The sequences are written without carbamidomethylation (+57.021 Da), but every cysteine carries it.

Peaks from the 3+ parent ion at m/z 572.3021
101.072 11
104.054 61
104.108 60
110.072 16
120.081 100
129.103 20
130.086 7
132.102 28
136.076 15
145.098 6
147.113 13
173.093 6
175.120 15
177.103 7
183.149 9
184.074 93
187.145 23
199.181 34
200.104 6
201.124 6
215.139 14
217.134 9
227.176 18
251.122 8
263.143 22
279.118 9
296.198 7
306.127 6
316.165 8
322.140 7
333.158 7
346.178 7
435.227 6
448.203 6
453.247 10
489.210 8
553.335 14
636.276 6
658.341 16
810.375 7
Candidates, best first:
1) TAEDLVPFALPLADDK: 0.90
Mods: none | Explained intensity: 25% | Cleavages seen: 4 of 15 | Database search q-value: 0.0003 | Protein match: H/ACA ribonucleoprotein complex subunit 2 (NCU08951, Q1K6L4) | Protein's organism: Neurospora crassa | Residues whose order the peaks leave open: T1-A2, E3-L10, P11-L12, A13-D15
Peaks accounted for:
120.081: immonium F
129.103: y1-H2O
130.086: y1-NH3
145.098: a2
147.113: y1
173.093: b2
316.165: internal-PFA
448.203: y4
658.341: y6

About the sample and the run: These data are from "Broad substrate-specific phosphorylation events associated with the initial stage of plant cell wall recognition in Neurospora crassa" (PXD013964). Sampled organism(s): Neurospora crassa. The sample: strain: FGSC 2489; genotype: wild type; medium: Vogel's salts, pre-grown on 2% sucrose; treatment: cellobiose; dose: 0.5%; time: 2 minute. Peptides were generated by digestion with trypsin. Data acquired on Q Exactive.